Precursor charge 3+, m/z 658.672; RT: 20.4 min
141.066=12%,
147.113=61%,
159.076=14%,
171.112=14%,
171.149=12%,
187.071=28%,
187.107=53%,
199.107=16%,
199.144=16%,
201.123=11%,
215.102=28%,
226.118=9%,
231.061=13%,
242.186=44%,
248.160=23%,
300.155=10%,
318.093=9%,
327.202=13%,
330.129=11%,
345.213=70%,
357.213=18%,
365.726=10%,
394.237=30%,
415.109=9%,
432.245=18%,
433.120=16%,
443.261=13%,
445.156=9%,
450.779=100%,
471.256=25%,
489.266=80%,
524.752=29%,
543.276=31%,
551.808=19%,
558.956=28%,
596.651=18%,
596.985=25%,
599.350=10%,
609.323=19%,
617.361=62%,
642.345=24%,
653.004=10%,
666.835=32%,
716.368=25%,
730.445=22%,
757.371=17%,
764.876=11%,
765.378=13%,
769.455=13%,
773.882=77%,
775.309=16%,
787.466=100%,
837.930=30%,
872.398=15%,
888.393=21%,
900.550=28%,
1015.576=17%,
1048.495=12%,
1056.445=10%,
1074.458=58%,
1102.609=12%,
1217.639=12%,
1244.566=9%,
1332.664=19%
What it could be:
1. ADLKDVDDSDLGLKGSPTK: near certain, 99%
Molecular formula: C83H140N22O33 | Calculated monoisotopic mass: 1972.9953 Da | Intensity explained: 90% | Organism: Roseburia intestinalis | Neutral mass: 1972.994 Da | Stretches of unproven order: A1-D2
Matched peaks:
450.78	y9²⁺
787.47	y8
489.27	y5
773.88	y15²⁺
345.21	y3
617.36	y6
147.11	y1
1074.46	b10
187.11	int(DV-CO)
242.19	int(LK)
666.84	y13²⁺
543.28	b5
837.93	y16²⁺
394.24	y8²⁺
558.96	y16³⁺
215.10	int(DV)
900.55	y9
187.07	b2
596.99	y17³⁺ 13C
716.37	y14²⁺
471.26	y5-H2O
642.35	b6
248.16	y2
730.45	y7
1332.66	y13
551.81	y11²⁺
609.32	y12²⁺
357.21	y7-NH3²⁺
596.65	y17³⁺
432.25	y4
1015.58	y10
757.37	b7
433.12	int(DDSD)
199.11	int(PT)
872.40	b8
159.08	a2
171.11	int(LG)
769.46	y8-H2O
327.20	y3-H2O
765.38	y15-H2O²⁺ 13C
231.06	int(DD)
1102.61	y11
1217.64	y12
764.88	y15-H2O²⁺
330.13	int(DVD)
365.73	y7²⁺
1056.45	b10-H2O
300.16	b3
599.35	y6-H2O
1244.57	b12
318.09	int(DDS)
445.16	int(DVDD)

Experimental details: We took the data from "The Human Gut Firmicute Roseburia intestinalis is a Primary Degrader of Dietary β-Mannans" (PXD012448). Organism: Roseburia intestinalis L1-82. Mid-exponential cultures; bead-beating lysis, TCA precipitation, SDS-PAGE cut into five slices, in-gel tryptic digestion, C18 ZipTip desalting; nanoLC-MS/MS on Q Exactive; MaxQuant label-free quantification. Experimental condition: strain: L1-82; genome: PRJNA30005; medium: YCFA with 0.5% glucose; time: mid-exponential phase. Proteins were subjected to digestion with trypsin. For these measurements the instrument was Q Exactive and fragmentation was done by HCD.